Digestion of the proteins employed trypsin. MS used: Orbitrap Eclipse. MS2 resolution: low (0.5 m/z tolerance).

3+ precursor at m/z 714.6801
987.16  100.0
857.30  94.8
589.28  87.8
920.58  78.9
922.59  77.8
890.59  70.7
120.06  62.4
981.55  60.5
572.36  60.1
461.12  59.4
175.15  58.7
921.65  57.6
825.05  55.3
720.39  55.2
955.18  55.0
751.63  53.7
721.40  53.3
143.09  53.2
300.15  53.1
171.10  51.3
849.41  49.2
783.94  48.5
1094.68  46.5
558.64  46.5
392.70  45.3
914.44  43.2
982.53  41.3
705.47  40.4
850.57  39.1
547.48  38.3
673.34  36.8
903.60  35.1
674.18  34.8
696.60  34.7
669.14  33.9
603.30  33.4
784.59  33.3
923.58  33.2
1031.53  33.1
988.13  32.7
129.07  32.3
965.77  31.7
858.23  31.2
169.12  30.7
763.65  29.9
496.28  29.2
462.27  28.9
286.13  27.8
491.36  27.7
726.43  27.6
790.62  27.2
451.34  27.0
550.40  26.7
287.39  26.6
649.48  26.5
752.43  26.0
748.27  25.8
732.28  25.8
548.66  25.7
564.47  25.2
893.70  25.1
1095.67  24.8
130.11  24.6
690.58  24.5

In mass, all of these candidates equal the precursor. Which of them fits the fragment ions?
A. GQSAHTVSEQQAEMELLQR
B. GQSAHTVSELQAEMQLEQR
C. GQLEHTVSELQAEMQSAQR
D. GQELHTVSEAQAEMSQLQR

Answer: C (GQLEHTVSELQAEMQSAQR).

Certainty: 99%
Peak assignments: 175.15: y1, 286.13: y2-NH3, 461.12: y4, 491.36: b9++, 589.28: y5, 720.39: y6, 748.27: b7-NH3, 849.41: y7, 920.58: y8 or b17++, 922.59: y16++, 981.55: b9, 982.53: b9 isotope, 1094.68: b10, 1095.67: b10 isotope